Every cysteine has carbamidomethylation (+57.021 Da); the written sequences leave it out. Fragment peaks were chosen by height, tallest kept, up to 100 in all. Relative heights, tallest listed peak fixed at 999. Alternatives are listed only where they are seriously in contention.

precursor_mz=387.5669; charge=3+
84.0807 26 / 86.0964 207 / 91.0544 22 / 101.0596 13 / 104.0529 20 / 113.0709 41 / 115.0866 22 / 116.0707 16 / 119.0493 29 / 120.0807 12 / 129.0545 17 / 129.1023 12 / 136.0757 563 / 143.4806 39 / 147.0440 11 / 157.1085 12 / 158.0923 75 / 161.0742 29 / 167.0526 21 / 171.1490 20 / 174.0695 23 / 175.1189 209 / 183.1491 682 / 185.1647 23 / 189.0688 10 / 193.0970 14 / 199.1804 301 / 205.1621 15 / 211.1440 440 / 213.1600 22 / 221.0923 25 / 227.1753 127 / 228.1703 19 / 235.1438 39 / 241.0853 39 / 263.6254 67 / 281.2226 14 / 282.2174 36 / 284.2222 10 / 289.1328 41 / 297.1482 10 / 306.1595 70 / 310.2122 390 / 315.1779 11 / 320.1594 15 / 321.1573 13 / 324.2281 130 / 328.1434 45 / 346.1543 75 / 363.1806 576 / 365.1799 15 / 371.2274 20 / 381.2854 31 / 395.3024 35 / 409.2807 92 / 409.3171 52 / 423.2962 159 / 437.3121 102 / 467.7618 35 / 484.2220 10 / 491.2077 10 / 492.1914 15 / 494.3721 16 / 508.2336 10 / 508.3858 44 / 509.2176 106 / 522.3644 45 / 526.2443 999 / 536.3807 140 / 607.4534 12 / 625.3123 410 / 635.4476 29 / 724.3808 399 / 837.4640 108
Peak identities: 175.1189 -> y1 +R | 306.1595 -> y2 +M | 363.1806 -> y3 +G | 526.2443 -> y4 +Y | 263.6254 -> y4^2+ | 625.3123 -> y5 +V | 724.3808 -> y6 +V | 837.4640 -> y7 +I | 467.7618 -> y8^2+ +P | 227.1753 -> b2 +LL | 324.2281 -> b3 +P | 437.3121 -> b4 +I | 536.3807 -> b5 +V | 635.4476 -> b6 +V | 157.1085 -> y1-H2O | 158.0923 -> y1-NH3 | 289.1328 -> y2-NH3 | 346.1543 -> y3-NH3 | 508.2336 -> y4-H2O | 509.2176 -> y4-NH3 | 199.1804 -> a2 | 409.3171 -> a4 | 508.3858 -> a5 | 607.4534 -> a6 | 161.0742 -> int(GM-CO) | 183.1491 -> int(LP-CO) | 185.1647 -> int(IV-CO) | 189.0688 -> int(GM) | 193.0970 -> int(YG-CO) | 211.1440 -> int(LP) | 213.1600 -> int(IV) | 221.0923 -> int(YG) | 310.2122 -> int(PIV) | 320.1594 -> int(VYG) | 409.2807 -> int(PIVV) | 423.2962 -> int(LPIV) | 86.0964 -> imm L/I | 104.0529 -> imm M | 136.0757 -> imm Y
Putative peptide: LLPIVVYGMR, very strong, 99%
PTMs: none | Molecular formula: C55H93N13O12S | Monoisotopic mass: 1159.6787 Da | Bond coverage: 8 of 9 | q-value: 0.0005 | Protein: Condensin complex subunit 1 (dpy-28, Q9U2M1) | Protein positions: 1124-1133 | Species: Caenorhabditis elegans | Precursor neutral mass: 1159.679 Da

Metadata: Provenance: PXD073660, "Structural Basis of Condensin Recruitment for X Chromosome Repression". The origin of the sample is Caenorhabditis elegans. Sample details: treatment: BS3 cross-linking; dose: 0.5 mM BS3; extract: in-gel trypsin digest of cross-linked bands. Enzyme: trypsin. Instrument for these spectra: Orbitrap Ascend.